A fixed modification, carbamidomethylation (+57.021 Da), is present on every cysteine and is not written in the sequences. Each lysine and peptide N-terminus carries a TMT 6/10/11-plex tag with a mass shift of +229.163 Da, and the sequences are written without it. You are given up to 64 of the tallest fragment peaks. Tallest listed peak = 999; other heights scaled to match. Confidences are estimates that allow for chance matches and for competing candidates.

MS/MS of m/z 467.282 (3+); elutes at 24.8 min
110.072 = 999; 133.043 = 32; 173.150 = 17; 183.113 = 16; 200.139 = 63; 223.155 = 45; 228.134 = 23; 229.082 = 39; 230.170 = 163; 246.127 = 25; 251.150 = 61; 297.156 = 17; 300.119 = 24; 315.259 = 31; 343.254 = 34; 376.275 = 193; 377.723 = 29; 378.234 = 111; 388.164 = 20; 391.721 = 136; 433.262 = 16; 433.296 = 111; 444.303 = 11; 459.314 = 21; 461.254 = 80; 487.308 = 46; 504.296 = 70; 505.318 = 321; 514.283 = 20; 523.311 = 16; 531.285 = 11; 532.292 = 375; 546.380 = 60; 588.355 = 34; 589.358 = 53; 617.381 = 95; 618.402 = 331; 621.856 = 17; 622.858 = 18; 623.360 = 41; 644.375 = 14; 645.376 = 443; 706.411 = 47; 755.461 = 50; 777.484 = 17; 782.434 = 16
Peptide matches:
1) SGSALHLEK	0.99
PTMs: only the fixed ones
Theoretical neutral mass: 1398.8237 Da
Matched intensity: 81%
From protein: Hemocyanin subunit 6 (K4EJG5)
Location: 584-592
Measured neutral mass: 1398.824 Da
Order not fixed by the main ion series: S1-S3
Peaks accounted for: y1 (376.275) | y2 (505.318) | y3 (618.402) | y4 (755.461) | y4²⁺ (378.234) | b3 (461.254) | b4 (532.292) | b5 (645.376) | b6 (782.434) | b6²⁺ (391.721) | y2-H2O (487.308) | b4-H2O (514.283) | a3 (433.262) | a4 (504.296) | a5 (617.381) | internal LH-CO (223.155) | internal LH (251.150) | imm H (110.072) | intact tag (230.170)

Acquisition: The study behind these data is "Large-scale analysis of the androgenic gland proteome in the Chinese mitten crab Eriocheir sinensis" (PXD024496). Sample from Eriocheir sinensis. Sample details: material: androgenic gland. Digestion was done with trypsin. Instrument: Q Exactive HF (fragmentation by HCD).